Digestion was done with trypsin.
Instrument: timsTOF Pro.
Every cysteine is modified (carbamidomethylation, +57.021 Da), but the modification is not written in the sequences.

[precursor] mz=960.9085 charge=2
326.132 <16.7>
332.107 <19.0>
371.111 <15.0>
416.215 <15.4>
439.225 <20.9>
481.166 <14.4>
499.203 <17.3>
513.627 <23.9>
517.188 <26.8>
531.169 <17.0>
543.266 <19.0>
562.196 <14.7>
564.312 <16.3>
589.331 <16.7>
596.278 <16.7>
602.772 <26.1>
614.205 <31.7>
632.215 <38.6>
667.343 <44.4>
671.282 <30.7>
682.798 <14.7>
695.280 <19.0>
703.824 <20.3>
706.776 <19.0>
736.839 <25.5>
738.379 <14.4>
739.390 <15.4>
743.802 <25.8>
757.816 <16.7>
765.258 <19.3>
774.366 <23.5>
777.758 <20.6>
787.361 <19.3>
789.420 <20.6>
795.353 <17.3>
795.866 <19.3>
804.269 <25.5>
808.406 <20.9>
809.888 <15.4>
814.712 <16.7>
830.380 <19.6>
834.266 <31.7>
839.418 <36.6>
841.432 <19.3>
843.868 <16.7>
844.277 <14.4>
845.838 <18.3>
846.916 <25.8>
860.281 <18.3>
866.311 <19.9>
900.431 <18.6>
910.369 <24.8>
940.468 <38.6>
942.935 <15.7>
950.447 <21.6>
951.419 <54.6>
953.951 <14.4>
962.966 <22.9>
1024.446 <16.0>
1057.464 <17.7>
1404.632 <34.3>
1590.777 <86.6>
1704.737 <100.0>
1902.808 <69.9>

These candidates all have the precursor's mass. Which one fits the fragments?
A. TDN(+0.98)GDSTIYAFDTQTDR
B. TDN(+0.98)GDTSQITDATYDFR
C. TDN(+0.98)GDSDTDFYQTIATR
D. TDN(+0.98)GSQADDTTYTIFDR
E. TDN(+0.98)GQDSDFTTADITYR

Chosen: E (TDN(+0.98)GQDSDFTTADITYR). Matched b and y fragment ions: 4 for A, 4 for B, 4 for C, 4 for D and 13 for E.

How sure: probable
Annotated peaks:
332.107 → b3
371.111 → b4-H2O
439.225 → y3
517.188 → b5
614.205 → b6-H2O
632.215 → b6
667.343 → y5
738.379 → y6
795.353 → y14²⁺
834.266 → b8
839.418 → y7
843.868 → y15-H2O²⁺
910.369 → y16²⁺
940.468 → y8
1404.632 → y12
1704.737 → y15